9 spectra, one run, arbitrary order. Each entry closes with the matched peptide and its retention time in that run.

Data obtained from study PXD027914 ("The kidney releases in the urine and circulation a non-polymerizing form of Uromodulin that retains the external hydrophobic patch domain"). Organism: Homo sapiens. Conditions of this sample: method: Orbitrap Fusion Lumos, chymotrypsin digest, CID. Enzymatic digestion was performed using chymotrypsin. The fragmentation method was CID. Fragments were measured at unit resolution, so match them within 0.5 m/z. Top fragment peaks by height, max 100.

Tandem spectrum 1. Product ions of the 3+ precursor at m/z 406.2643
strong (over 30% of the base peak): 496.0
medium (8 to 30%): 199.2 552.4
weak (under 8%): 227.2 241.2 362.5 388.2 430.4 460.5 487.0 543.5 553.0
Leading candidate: IIAPVNKVIHL - almost certain, 99%
Fragment annotation:
199.2 a2
227.2 b2
460.5 y8++
496.0 y9++
552.4 y10++
RT (min): 66.7

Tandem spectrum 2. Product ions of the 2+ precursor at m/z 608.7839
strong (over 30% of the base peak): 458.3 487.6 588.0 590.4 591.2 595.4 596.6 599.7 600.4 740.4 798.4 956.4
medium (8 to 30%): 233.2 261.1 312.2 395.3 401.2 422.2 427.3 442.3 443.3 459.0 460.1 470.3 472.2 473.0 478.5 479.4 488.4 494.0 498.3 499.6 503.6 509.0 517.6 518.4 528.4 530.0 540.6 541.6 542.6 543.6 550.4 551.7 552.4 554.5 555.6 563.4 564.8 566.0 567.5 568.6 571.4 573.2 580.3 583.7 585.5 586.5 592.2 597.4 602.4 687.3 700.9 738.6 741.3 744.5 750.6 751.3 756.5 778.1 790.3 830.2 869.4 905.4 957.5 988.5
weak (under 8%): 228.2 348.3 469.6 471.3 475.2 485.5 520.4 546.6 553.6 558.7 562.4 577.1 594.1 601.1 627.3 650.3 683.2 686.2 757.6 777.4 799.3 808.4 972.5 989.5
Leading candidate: LFSAGNEADVHG - almost certain, 99%
Fragment annotation:
233.2 a2
261.1 b2
312.2 y3
348.3 b3
401.2 b4-H2O
427.3 y4
458.3 b5-H2O
498.3 y5
552.4 y11++
590.4 b6
599.7 prec-H2O++
627.3 y6
741.3 y7
798.4 y8
799.3 y8 isotope
869.4 y9
905.4 b9
956.4 y10
957.5 y10 isotope
RT (min): 34.0

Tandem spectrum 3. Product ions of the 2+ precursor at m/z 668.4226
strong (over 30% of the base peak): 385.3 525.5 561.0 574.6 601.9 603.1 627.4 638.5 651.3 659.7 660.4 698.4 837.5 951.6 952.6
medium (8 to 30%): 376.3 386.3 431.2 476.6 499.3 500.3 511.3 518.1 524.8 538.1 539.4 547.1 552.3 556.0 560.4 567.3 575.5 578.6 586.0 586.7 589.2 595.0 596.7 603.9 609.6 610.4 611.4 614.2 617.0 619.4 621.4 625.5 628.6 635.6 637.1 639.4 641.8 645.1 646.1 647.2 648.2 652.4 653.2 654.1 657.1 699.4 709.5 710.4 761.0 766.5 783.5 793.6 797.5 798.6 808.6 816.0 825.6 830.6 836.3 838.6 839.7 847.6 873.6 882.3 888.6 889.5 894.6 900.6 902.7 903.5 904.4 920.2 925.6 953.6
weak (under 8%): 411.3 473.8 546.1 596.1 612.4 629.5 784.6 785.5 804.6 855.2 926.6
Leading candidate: LIIAQVAKNPVGL - almost certain, 99%
Fragment annotation:
385.3 y4
386.3 y4 isotope
411.3 b4
499.3 y5
500.3 y5 isotope
511.3 a5
539.4 b5
574.6 b11++
621.4 b6-NH3
627.4 y6
638.5 b6
659.7 prec-H2O++
698.4 y7
709.5 b7
710.4 b7 isotope
797.5 y8
837.5 b8
925.6 y9
926.6 y9 isotope
951.6 b9
RT (min): 91.6

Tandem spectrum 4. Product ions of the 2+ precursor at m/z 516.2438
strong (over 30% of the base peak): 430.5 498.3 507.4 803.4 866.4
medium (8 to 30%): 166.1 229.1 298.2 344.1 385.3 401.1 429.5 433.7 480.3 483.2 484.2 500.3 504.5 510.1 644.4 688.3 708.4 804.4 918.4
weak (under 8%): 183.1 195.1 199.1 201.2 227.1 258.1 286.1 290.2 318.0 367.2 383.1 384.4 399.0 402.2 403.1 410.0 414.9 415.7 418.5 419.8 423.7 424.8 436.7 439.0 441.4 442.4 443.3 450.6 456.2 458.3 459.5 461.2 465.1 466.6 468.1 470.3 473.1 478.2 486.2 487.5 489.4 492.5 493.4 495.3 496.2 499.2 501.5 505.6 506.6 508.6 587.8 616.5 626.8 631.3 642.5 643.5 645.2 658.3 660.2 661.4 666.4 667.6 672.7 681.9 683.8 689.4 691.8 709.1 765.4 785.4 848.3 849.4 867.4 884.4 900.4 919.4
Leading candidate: LDDGLGHGTF - almost certain, 99%
Fragment annotation:
166.1 y1
201.2 a2
229.1 b2
344.1 b3
383.1 b4-H2O
401.1 b4
433.7 b9++
461.2 y4
496.2 b5-H2O
500.3 y5-H2O
507.4 prec-H2O++
631.3 y6
688.3 y7
689.4 y7 isotope
708.4 b7
765.4 b8
785.4 y8-H2O
803.4 y8
804.4 y8 isotope
866.4 b9
867.4 b9 isotope
900.4 y9-H2O
918.4 y9
919.4 y9 isotope
RT (min): 48.9

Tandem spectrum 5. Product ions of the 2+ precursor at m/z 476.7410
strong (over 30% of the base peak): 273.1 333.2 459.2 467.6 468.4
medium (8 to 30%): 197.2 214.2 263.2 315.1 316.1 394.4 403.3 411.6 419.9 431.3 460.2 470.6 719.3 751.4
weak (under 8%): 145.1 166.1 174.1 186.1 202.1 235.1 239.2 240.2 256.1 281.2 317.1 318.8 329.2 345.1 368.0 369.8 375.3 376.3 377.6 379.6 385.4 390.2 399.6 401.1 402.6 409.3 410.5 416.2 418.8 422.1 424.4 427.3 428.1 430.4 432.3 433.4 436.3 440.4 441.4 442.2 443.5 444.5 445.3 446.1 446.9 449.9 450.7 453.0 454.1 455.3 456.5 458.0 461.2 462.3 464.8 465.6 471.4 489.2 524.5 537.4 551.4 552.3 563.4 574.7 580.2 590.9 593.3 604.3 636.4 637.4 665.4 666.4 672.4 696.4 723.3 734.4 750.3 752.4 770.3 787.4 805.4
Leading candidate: NSDVKKDF - almost certain, 99%
Fragment annotation:
166.1 y1
174.1 a2
202.1 b2
263.2 y2-H2O
273.1 b5++
281.2 y2
394.4 b7++
409.3 y3
416.2 b4
419.9 y7++
467.6 prec-H2O++
537.4 y4
636.4 y5
637.4 y5 isotope
672.4 b6
751.4 y6
752.4 y6 isotope
787.4 b7
RT (min): 17.3

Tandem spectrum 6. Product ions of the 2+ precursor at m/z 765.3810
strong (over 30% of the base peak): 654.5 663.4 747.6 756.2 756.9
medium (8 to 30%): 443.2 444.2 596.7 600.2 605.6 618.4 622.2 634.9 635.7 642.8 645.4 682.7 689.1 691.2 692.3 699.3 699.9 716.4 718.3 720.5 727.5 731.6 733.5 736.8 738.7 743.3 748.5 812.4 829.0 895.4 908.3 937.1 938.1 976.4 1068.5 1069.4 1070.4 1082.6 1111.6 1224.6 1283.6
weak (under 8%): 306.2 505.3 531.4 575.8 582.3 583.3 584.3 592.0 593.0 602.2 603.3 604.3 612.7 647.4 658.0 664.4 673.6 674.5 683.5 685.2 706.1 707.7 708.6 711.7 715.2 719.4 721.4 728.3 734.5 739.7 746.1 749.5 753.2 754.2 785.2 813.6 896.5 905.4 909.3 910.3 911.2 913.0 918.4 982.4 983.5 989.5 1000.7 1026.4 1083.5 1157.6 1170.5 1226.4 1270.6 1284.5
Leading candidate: C(cam)VSTGGRPPAQITW - almost certain, 99%
Fragment annotation:
306.2 y2
505.3 b5
600.2 y5-H2O
618.4 y5
654.5 b13-H2O++
663.4 b13++
718.3 b7
719.4 b7 isotope
756.2 prec-H2O++
812.4 y7
813.6 y7 isotope
895.4 b9-NH3
896.5 b9-NH3 isotope
1082.6 y10
1111.6 b11
1224.6 b12
1270.6 y12
RT (min): 57.2

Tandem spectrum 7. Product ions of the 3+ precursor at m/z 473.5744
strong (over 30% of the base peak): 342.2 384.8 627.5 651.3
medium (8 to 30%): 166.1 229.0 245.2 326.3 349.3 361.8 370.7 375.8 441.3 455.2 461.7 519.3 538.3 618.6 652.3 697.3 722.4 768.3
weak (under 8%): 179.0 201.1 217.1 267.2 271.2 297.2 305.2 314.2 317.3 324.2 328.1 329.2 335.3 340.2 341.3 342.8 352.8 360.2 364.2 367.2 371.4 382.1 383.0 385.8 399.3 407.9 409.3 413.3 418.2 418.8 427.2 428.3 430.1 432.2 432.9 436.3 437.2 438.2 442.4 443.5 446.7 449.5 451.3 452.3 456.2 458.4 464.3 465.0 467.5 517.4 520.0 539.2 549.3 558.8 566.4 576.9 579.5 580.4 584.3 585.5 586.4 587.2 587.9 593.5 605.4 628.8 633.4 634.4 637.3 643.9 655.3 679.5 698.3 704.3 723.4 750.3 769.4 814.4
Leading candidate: FHSPDLAIRDTF - almost certain, 99%
Fragment annotation:
166.1 y1
326.3 y5++
349.3 b6++
361.8 y6++
375.8 b7-H2O++
384.8 b7++
418.2 y7++
441.3 b8++
519.3 b9++
538.3 y4
539.2 y4 isotope
576.9 b10++
584.3 b5
627.5 b11++
633.4 y5-H2O
634.4 y5-H2O isotope
651.3 y5
652.3 y5 isotope
697.3 b6
698.3 b6 isotope
722.4 y6
723.4 y6 isotope
750.3 b7-H2O
768.3 b7
769.4 b7 isotope
RT (min): 72.8

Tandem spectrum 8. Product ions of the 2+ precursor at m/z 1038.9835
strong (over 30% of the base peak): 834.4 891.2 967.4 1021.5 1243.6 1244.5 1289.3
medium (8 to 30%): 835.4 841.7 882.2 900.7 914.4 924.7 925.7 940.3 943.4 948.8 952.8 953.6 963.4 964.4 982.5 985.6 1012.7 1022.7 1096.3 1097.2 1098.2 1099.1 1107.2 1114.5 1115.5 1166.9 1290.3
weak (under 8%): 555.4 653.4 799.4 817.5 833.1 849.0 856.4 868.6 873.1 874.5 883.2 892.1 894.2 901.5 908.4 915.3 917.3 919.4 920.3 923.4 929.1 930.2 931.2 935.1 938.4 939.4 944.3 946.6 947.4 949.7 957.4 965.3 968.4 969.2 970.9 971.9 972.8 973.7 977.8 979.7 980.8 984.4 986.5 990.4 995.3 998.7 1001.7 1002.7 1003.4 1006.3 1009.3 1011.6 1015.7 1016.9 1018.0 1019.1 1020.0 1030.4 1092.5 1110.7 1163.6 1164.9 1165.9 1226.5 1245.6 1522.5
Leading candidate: KIEAIDEDAEEPNNLVDY - almost certain, 99%
Fragment annotation:
555.4 b5
653.4 b6-NH3
799.4 b7
834.4 y7
835.4 y7 isotope
891.2 b16++
914.4 b8
957.4 a9
963.4 y8
964.4 y8 isotope
985.6 b9
986.5 b9 isotope
1092.5 y9
1114.5 b10
1115.5 b10 isotope
1163.6 y10
1226.5 b11-NH3
1243.6 b11
1244.5 b11 isotope
RT (min): 85.6

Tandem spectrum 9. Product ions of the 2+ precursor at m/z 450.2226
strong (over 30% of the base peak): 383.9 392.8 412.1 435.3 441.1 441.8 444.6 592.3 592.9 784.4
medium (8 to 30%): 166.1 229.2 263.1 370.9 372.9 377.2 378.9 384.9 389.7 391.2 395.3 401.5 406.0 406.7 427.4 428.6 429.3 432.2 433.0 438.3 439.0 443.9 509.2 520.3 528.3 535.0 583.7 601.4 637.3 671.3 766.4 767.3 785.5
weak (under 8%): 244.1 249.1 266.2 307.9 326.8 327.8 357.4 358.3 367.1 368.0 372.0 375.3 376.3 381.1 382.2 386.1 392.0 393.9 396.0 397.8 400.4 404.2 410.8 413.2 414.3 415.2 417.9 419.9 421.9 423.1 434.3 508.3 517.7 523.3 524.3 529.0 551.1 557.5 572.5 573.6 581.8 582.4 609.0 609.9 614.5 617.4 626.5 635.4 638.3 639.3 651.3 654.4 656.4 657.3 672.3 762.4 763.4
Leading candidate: DQQHKFP - highly likely, 90%
Fragment annotation:
244.1 b2
263.1 y2
391.2 y3
392.8 y6++ or b6++
441.1 prec-H2O++
509.2 b4
528.3 y4
637.3 b5
656.4 y5
766.4 b6-H2O
784.4 y6
785.5 y6 isotope
RT (min): 18.0